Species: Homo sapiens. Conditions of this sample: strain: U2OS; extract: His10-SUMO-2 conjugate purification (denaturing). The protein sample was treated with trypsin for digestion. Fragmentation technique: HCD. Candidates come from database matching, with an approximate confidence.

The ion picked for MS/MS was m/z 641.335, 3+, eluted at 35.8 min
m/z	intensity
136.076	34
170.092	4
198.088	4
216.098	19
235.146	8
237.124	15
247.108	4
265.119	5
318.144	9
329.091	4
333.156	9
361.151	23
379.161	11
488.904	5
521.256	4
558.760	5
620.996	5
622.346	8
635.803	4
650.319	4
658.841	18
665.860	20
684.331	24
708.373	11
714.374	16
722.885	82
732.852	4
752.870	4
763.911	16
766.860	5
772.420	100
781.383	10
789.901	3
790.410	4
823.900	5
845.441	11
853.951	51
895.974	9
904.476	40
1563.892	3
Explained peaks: 136.076 imm Y, 198.088 b2-H2O, 216.098 b2, 237.124 TY-CO internal, 247.108 TY-H2O internal, 265.119 TY internal, 361.151 b3-H2O, 379.161 b3, 622.346 y11++, 665.860 y12++, 714.374 y13-NH3++, 722.885 y13++, 763.911 y14-NH3++, 772.420 y14++, 845.441 y15-NH3++, 853.951 y15++, 904.476 y16++
Candidate: (carb)-ATYVNSQATGERRLANK
Certainty: strong
Modified residues: carbamylation on the N-terminus; Monoisotopic mass: 1920.9766 Da; Explained intensity: 74%; Source protein: Probable JmjC domain-containing histone demethylation protein 2C (JMJD1C, Q15652); Protein positions: 660-676; Observed mass: 1920.983 Da; Order not shown by the fragments: Q7-K17